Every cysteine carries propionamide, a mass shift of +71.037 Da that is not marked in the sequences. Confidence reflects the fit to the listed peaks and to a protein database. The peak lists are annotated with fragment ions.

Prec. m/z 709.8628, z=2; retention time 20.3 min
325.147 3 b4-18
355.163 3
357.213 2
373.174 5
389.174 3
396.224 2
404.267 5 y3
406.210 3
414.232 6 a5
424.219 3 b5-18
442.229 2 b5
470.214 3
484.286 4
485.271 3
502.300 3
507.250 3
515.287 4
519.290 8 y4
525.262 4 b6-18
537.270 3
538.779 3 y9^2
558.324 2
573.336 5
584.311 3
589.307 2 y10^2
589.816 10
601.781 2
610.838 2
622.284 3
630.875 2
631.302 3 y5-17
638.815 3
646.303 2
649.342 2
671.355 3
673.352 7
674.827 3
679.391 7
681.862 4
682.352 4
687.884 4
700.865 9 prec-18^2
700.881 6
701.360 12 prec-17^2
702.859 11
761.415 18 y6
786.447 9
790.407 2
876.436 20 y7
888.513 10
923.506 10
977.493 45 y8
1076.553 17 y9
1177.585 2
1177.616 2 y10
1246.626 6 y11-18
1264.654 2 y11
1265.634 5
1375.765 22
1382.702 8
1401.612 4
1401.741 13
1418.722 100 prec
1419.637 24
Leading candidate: GPSTVTDLEDTKR
Estimated probability: 99%
Modifications: none; Precursor error: +4.3 ppm; Backbone bonds with an ion: 8 of 12; Source protein: AP-2 complex subunit alpha-2 (AP2A2, O94973); Residues: 620-632; Measured neutral mass: 1417.711 Da; Order taken from the database: G1-P2, L8-E9, T11-R13

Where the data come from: The biological material was derived from Homo sapiens. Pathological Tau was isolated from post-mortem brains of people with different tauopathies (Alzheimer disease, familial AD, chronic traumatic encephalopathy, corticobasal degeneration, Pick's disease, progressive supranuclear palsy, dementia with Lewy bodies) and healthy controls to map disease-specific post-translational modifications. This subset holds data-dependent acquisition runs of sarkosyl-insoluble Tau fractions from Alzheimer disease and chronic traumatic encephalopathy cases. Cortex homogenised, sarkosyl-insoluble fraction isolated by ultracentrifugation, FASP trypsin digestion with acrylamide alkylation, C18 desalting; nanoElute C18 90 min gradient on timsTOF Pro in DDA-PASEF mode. Conditions of this sample: material: cerebral cortex; clinical group: Alzheimer disease; extract: sarkosyl-insoluble fraction. Proteolysis: trypsin. Measured on timsTOF Pro.